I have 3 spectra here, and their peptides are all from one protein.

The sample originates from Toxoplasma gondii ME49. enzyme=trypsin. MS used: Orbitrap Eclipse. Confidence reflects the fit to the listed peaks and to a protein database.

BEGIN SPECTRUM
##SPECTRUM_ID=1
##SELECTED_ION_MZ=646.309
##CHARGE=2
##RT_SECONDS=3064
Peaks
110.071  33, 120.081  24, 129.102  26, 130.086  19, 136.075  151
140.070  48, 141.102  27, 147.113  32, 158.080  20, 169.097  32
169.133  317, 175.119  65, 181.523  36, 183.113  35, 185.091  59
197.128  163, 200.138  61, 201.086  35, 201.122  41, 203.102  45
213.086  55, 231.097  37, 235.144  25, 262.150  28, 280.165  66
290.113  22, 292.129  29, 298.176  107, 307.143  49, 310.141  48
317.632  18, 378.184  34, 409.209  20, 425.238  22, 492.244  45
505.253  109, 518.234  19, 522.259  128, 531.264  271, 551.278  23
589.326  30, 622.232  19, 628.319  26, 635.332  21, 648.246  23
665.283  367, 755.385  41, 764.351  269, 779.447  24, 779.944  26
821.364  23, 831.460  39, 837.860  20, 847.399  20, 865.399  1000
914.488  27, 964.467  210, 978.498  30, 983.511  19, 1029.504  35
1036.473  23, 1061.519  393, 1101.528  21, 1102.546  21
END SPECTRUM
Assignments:
y1+ +R: 175.119
y2+ +S: 262.150
y4+ +GW: 505.253
y5+ +C[Carbamidomethyl]: 665.283
y6+ +V: 764.351
y7+ +T: 865.399
y8+ +V: 964.467
y9+ +P: 1061.519
y9++: 531.264
b2+ +ET: 231.097
y9-H2O++: 522.259
b2-H2O+: 213.086
b3-H2O+: 310.141
b4-H2O+: 409.209
a2+: 203.102
internal-PV-CO: 169.133
internal-VT-H2O: 183.113
internal-PV: 197.128
internal-VT: 201.122
internal-TPV-H2O: 280.165
internal-TPV: 298.176
Candidate peptides:
* ETPVTVC[Carbamidomethyl]GWSR, probability 0.99

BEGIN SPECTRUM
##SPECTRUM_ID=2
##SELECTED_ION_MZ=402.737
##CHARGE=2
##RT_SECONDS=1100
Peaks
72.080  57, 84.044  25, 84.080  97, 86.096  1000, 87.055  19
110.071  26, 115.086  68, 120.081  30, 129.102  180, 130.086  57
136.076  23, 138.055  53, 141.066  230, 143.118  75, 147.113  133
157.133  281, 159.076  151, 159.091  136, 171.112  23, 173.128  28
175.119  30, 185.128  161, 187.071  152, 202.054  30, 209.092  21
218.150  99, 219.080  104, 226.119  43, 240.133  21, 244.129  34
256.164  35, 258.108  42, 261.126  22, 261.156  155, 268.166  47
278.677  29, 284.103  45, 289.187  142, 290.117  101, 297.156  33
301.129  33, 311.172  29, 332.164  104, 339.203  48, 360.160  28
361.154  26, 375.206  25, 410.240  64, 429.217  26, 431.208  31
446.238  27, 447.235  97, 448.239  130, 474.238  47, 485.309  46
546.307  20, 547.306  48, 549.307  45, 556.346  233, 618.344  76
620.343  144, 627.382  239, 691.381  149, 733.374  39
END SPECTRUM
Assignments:
y1+ +K: 147.113
y2+ +A: 218.150
y3+ +A: 289.187
y5+ +M[Oxidation]I: 549.307
y6+ +A: 620.343
y7+ +A: 691.381
b2+ +LA: 185.128
b3+ +A: 256.164
y1-H2O+: 129.102
y1-NH3+: 130.086
y5-CH4SO+: 485.309
y6-CH4SO+: 556.346
y7-CH4SO+: 627.382
b4-CH4SO+: 339.203
a2+: 157.133
internal-AAM[Oxidation]: 290.117
internal-AM[Oxidation]I: 332.164
imm K-NH3: 84.080
imm L/I: 86.096
Candidate peptides:
* LAAM[Oxidation]IAAK, probability 0.99

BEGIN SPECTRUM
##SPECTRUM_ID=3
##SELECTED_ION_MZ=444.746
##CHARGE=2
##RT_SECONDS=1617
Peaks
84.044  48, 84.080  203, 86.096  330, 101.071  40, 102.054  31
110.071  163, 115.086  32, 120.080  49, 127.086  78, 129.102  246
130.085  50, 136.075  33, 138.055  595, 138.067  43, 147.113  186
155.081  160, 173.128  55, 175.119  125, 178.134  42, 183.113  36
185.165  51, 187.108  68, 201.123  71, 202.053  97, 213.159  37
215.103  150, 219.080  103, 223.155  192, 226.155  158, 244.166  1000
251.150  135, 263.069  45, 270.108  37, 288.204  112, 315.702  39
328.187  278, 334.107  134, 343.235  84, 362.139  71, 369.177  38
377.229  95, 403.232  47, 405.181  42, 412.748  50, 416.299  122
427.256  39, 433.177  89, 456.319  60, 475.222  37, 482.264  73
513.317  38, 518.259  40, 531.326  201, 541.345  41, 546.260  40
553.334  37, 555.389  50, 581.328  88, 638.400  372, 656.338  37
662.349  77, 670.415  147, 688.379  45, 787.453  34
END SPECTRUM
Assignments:
y1+ +K: 147.113
y2+ +P: 244.166
y3+ +V: 343.235
y4+ +L: 456.319
y5+ +V: 555.389
y6+ +D: 670.415
b2+ +AM[Oxidation]: 219.080
b3+ +D: 334.107
b4+ +V: 433.177
b5+ +L: 546.260
y1-H2O+: 129.102
y1-NH3+: 130.085
y2-H2O+: 226.155
b2-CH4SO+: 155.081
b3-CH4SO+: 270.108
b4-CH4SO+: 369.177
b5-CH4SO+: 482.264
b6-CH4SO+: 581.328
a4+: 405.181
prec-CH4SO++: 412.748
internal-DVL: 328.187
internal-M[Oxidation]DV: 362.139
internal-DVLV: 427.256
internal-M[Oxidation]DVL: 475.222
imm K-NH3: 84.080
imm L/I: 86.096
Candidate peptides:
* AM[Oxidation]DVLVPK, probability 0.99

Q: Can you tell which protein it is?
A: asparagine--tRNA ligase (TGME49_270510, S8EYC0).

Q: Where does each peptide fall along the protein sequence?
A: ETPVTVCGWSR (191-201), AMDVLVPK (589-596), LAAMIAAK (613-620).

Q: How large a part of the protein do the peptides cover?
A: 27 of 676 residues covered (4%).